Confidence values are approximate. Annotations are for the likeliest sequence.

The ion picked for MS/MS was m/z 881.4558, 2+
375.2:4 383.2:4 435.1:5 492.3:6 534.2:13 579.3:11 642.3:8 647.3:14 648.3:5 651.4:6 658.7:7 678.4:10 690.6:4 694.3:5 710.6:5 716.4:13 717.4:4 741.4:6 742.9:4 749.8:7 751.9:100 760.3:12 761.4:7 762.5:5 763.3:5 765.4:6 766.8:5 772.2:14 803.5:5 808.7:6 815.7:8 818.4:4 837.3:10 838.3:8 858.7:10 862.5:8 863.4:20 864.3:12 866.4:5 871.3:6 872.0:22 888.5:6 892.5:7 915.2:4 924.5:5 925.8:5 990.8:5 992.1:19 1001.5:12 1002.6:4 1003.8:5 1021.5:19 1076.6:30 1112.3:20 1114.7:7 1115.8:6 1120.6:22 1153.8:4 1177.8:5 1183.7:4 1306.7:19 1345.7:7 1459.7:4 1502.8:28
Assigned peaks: {"492.3": "y4", "579.3": "y5 +S", "678.4": "y6 +V", "892.5": "y8 +DV", "1021.5": "y9 +E", "1120.6": "y10 +V", "1306.7": "y11 +W", "1502.8": "y13 +PV", "751.9": "y13^2", "642.3": "b5", "741.4": "b6 +V", "760.3": "y7-NH3", "761.4": "y7-NH3+i"}
Proposed sequence: MQPVWVEDVVSAFVR
Estimated confidence: high, 99%
Molecular formula: C81H124N20O22S | Theoretical neutral mass: 1760.8920 Da | Mass error: +2.9 ppm | Source protein: NAD-dependent dehydratase (BAE27_09125, A0A1E7Z4M6)

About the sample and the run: Organism of origin: Acidithiobacillus caldus. Recorded for this sample: strain: DSM 8584; genome: GCF_000175575.2; setting: axenic continuous culture, 38 °C; medium: Mackintosh basal salt medium with 5 mM potassium tetrathionate, pH 2.0. Protein digestion was performed with trypsin. Instrument: LTQ Orbitrap Elite, CID. The fragment scans are low resolution (about ±0.5 m/z).